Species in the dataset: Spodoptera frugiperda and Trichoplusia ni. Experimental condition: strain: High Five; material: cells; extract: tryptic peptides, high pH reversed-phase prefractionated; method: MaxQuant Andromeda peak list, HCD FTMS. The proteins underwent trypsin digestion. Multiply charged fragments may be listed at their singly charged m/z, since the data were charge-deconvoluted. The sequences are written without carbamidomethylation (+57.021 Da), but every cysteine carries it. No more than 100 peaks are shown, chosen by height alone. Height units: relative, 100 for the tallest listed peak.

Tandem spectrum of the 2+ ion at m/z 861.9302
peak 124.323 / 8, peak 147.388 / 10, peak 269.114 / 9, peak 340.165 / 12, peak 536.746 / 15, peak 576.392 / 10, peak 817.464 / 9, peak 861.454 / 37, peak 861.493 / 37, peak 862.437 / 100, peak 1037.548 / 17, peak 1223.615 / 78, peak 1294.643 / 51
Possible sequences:
1. AAGASAAGEAGAAHAAELAR (0.60)
Measured neutral mass: 1721.846 Da
Annotated peaks:
340.17  b5-H2O
1037.55  y11
1223.62  y13
1294.64  y14